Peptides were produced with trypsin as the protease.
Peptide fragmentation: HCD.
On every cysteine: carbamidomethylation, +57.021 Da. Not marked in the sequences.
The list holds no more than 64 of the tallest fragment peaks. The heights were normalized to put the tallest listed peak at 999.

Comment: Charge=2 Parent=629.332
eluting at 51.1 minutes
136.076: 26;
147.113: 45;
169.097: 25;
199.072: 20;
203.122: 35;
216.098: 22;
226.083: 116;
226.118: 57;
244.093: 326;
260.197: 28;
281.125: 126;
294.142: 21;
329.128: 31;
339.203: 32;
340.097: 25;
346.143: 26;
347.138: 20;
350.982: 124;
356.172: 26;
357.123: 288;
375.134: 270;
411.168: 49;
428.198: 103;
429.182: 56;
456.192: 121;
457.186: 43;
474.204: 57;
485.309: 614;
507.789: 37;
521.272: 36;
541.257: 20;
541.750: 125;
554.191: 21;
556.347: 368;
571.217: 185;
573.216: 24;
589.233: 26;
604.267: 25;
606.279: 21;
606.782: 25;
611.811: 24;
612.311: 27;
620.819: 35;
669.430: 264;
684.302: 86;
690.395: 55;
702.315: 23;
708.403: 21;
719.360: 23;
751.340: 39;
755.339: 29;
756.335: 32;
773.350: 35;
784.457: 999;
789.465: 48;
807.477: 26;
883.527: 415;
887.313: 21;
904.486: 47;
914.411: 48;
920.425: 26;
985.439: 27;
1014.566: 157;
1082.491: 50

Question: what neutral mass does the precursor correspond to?
By the relation M = (m/z − 1.00728) × 2, M is 1256.649 Da.

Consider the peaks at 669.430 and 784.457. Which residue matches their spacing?
Gap of 115.027 observed, consistent with residue mass 115.027 for aspartate (D).

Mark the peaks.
{"y1": 147.11, "int(AP)": 169.10, "a2": 216.10, "b2-H2O": 226.08, "int(PQ)": 226.12, "b2": 244.09, "y2": 260.20, "int(PQL)": 339.20, "int(MVD)": 346.14, "a3": 347.14, "b3-H2O": 357.12, "b3": 375.13, "b4-H2O": 456.19, "b4": 474.20, "y4": 485.31, "y9²⁺": 507.79, "y5": 556.35, "b5-H2O": 571.22, "b5": 589.23, "precursor-NH3²⁺": 620.82, "y6": 669.43, "b6-H2O": 684.30, "b6": 702.32, "b7-H2O": 755.34, "b7": 773.35, "y7": 784.46, "y8": 883.53, "y9": 1014.57}

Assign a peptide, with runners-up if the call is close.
{"ENMVDLAPQLK": "99%"}

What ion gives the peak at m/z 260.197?
The peak at m/z 260.197 comes from y2, that is, the last 2 residues (LK), charge 1+.

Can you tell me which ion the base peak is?
The peak at m/z 784.457 is y7: the last 7 residues (DLAPQLK), charge 1+.

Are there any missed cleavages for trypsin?
None were missed.